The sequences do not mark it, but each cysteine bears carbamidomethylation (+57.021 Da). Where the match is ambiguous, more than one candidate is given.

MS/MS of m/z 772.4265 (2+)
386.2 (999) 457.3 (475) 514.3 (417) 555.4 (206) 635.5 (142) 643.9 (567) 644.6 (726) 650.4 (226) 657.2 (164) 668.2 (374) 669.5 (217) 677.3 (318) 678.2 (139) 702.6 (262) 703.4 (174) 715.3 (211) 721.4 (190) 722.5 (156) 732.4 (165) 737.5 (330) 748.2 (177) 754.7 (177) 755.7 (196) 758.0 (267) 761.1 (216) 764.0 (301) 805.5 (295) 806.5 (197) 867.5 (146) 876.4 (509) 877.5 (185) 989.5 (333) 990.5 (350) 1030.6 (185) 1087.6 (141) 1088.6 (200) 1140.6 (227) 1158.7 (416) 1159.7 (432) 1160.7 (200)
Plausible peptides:
1. GSLPTVLAQYGAPGGR (secure)
Mods: none; Elemental formula: C68H110N20O21; Precursor error: +14.9 ppm; Cleavages seen: 9 of 15; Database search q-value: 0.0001; Observed mass: 1542.838 Da; Residues whose order the peaks leave open: G1-L3, P4-T5, P13-R16
Annotated peaks:
y4+ 386.2
y5+ 457.3
y6+ 514.3
b6+ 555.4
y13++ 643.9
b7-H2O+ 650.4
y7+ 677.3
y7+ 13C 678.2
b8-H2O+ 721.4
y8+ 805.5
y8+ 13C 806.5
b9+ 867.5
y9+ 876.4
y9+ 13C 877.5
y10+ 989.5
b10+ 1030.6
b11+ 1087.6
y11+ 1088.6
b12-H2O+ 1140.6
b12+ 1158.7

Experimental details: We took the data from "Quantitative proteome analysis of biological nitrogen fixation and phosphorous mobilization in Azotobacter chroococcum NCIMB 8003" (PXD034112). Conditions of this sample: organism: Azotobacter chroococcum; strain: NCIMB 8003; material: cells. The sample was digested using trypsin. Precursors were fragmented using CID; instrument: Orbitrap Fusion. Fragment masses are of low resolution, good to about 0.5 m/z.